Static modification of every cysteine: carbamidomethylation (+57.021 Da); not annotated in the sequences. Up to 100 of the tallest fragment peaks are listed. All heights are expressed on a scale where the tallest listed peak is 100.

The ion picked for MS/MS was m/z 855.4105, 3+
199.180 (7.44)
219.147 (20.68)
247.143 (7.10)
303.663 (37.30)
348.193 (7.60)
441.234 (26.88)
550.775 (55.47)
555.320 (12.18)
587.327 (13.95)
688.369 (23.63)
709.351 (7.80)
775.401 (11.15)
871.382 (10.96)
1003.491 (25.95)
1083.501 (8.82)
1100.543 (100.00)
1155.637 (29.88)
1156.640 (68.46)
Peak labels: {"a2": 219.15, "b2": 247.14, "b3": 348.19, "y12++": 550.78, "y6": 587.33, "y7": 688.37, "b6": 709.35, "y8": 775.40, "y11": 1003.49, "y12-NH3": 1083.50, "y12": 1100.54}
Assignment: VFTFVDGGNVWGNAPGGNSTGANGLR
Certainty: very likely
Modifications: none; Calculated monoisotopic mass: 2563.2204 Da; Precursor mass error: -4.2 ppm; Observed mass: 2563.210 Da; Order not fixed by the main ion series: V1-F2, F4-D6, G7-A14, G16-N18, G21-R26

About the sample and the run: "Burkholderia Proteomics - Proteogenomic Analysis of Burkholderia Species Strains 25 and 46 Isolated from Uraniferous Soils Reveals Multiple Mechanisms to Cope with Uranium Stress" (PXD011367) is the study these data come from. Taxon: Burkholderia sp. H5.7(2011). Two Burkholderia strains isolated from uranium-contaminated soil were grown in microcosms with or without uranyl nitrate to study how they cope with uranium stress. Cell proteomes from treated and untreated cultures at day 1, the time of maximum uranium depletion, were compared by label-free shotgun proteomics alongside genome sequencing. Experimental condition: strain: SRS-46; genome: SAMN08567954; material: cells; treatment: uranyl nitrate; dose: 1000 µM uranium; time: 1 day; medium: 4 M medium with 0.04% yeast extract. Protein digestion was performed with trypsin. Which instrument? Q Exactive.